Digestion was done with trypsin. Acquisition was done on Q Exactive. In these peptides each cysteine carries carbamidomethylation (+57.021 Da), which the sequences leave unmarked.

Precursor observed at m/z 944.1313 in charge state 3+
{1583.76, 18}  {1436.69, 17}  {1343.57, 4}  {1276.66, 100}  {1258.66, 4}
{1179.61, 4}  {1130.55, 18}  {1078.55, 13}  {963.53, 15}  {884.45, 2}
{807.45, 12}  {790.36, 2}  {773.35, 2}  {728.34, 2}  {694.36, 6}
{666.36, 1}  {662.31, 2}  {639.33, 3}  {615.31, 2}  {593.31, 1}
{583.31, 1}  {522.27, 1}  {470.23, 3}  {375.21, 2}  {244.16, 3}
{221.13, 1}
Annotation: 221.13 a2, 244.16 y2, 375.21 y3, 470.23 int PTDGV, 522.27 y4, 583.31 int PTDGVI, 593.31 y5, 662.31 b6, 694.36 y6, 773.35 b7-NH3, 790.36 b7, 807.45 y7, 963.53 y9, 1078.55 y10, 1130.55 b11-H2O, 1179.61 y11, 1258.66 y12-H2O, 1276.66 y12, 1436.69 y13, 1583.76 y14
Proposed peptide: TFAENVQSGLTVFCPTDGVITAFMPK, firm, 99%
Elemental formula: C127H196N30O39S2; Monoisotopic mass: 2829.3717 Da; Share of listed intensity explained: 94%; Bonds covered: 14 of 25; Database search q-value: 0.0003; Order not shown by the fragments: T1-V6, S8-V12, G18-V19, P25-K26